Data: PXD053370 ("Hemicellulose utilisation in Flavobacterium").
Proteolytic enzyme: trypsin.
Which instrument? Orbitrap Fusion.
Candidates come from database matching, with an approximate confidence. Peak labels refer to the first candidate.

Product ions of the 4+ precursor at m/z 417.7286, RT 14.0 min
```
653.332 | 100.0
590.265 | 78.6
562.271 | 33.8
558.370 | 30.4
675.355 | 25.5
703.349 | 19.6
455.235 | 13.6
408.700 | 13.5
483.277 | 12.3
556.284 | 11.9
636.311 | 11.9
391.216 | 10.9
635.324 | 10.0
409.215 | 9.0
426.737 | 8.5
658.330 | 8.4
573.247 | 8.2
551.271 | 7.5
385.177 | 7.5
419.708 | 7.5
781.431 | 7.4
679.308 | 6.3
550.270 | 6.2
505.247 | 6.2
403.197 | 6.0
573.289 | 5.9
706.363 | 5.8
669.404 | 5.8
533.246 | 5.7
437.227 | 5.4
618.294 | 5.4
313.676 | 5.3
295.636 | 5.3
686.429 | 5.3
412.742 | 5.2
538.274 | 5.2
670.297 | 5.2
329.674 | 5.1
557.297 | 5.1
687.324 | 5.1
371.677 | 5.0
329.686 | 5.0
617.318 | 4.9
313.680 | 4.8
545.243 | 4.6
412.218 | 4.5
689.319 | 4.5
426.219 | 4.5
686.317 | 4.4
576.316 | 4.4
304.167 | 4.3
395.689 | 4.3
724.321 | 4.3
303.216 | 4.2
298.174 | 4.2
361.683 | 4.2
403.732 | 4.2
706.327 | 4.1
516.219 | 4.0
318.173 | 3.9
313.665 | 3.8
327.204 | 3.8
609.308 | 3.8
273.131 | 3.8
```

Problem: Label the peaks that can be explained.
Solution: y3 = 318.17 | y4 = 455.24 | y5 = 556.28 | y6 = 653.33 | y7 = 781.43 | y7²⁺ = 391.22 | y8²⁺ = 426.74 | y9²⁺ = 483.28 | b4 = 533.25 | b5 = 590.27 | b5²⁺ = 295.64 | b6 = 703.35 | y4-H2O = 437.23 | y5-H2O = 538.27 | y6-H2O = 635.32 | y6-NH3 = 636.31 | b4-NH3 = 516.22 | b5-NH3 = 573.25 | b6-NH3 = 686.32 | a4 = 505.25 | a5 = 562.27 | a6 = 675.36

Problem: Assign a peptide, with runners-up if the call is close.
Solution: FRDNGLLAKPTHGNK
Reliability: very strong

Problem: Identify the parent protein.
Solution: ornithine aminotransferase (SAMN02927916_2659, A0ABY0LT65, Flavobacterium anhuiense), residues 373 to 387 (shared; other genes: 2).